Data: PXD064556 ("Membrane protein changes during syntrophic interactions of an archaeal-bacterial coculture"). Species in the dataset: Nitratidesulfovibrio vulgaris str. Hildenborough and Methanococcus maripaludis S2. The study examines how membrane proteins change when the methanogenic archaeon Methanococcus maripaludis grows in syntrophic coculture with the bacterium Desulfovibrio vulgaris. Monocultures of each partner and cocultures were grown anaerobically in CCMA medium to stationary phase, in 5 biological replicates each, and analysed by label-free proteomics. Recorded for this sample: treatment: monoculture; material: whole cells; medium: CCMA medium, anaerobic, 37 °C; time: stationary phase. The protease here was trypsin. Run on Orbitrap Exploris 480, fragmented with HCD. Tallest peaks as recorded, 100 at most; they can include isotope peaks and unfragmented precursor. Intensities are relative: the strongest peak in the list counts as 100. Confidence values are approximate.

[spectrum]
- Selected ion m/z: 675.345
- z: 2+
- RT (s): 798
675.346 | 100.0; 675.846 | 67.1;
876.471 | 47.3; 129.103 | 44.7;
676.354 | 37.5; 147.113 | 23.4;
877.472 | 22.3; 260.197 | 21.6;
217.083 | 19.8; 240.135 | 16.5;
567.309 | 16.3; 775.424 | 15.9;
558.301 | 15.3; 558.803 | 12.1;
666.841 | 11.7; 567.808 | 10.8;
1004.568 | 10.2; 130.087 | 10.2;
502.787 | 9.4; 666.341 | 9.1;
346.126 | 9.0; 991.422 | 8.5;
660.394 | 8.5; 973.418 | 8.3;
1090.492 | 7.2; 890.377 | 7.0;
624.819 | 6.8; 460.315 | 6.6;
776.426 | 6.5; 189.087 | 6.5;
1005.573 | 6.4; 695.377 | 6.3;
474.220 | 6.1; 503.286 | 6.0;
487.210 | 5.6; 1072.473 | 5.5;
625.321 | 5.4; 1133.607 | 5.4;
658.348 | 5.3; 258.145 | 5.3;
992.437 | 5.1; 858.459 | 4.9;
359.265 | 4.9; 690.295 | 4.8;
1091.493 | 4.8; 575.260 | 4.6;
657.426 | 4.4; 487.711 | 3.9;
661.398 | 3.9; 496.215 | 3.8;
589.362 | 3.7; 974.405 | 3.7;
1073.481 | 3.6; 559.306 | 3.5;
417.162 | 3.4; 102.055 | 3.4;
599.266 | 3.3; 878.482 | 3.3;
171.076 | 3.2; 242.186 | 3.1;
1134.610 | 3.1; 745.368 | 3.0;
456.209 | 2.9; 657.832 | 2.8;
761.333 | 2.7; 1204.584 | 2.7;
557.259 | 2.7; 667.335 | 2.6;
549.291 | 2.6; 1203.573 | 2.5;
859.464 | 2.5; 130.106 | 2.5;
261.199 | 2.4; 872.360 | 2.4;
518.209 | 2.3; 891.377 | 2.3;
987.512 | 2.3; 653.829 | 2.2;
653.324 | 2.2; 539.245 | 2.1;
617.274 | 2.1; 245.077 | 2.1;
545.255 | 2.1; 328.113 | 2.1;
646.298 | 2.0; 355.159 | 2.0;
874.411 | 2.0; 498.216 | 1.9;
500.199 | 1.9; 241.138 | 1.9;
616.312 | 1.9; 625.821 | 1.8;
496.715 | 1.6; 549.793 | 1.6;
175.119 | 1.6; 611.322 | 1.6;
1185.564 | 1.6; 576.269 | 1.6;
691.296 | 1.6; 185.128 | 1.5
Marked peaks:
  675.35 precursor^2
  675.85 precursor^2 13C
  876.47 y8
  129.10 y1-18
  147.11 y1
  877.47 y8 13C
  260.20 y2
  217.08 b2
  240.14 internal EK-18
  567.31 y10^2
  775.42 y7
  558.30 y10-18^2
  558.80 y10-18^2 13C
  666.84 precursor-18^2 13C
  567.81 y10^2 13C
  1004.57 y9
  130.09 y1-17
  502.79 y9^2
  666.34 precursor-18^2
  346.13 b3
  991.42 b9
  660.39 y6
  973.42 b9-18
  1090.49 b10
  890.38 b8
  624.82 y11^2
  460.32 y4
  776.43 y7 13C
  189.09 a2
  1005.57 y9 13C
  474.22 b4
  503.29 y9^2 13C
  487.21 b9-18^2
  1072.47 b10-18
  625.32 y11^2 13C
  1133.61 y10
  258.15 internal EK
  858.46 y8-18
  359.27 y3
  690.30 b6
  1091.49 b10 13C
  487.71 b9-18^2 13C
  661.40 y6 13C
  496.22 b9^2
  589.36 y5
  974.41 b9-17
  1073.48 b10-18 13C
  559.31 y10-18^2 13C2
  417.16 internal TDAE
  102.06 immonium E
  878.48 y8 13C2
  242.19 y2-18
  1134.61 y10 13C
  456.21 b4-18
  761.33 b7
  1204.58 b11 13C
  557.26 b5-18
  1203.57 b11
  859.46 y8-18 13C
  130.11 y1-18 13C
  261.20 y2 13C
  872.36 b8-18
  891.38 b8 13C
  245.08 internal DE
  328.11 b3-18
  241.14 internal EK-18 13C
  616.31 y11-17^2
  625.82 y11^2 13C2
  496.72 b9^2 13C
  1185.56 b11-18
  691.30 b6 13C
Shortlist:
* TDEKTDAETVLK: very high, 99%
Modifications: none; Intensity explained: 86%; Source protein: DNA-directed RNA polymerase subunit Rpo11 (rpo11, Q6M0K9); Species: Methanococcus maripaludis; Neutral mass: 1348.675 Da; Order not shown by the fragments: none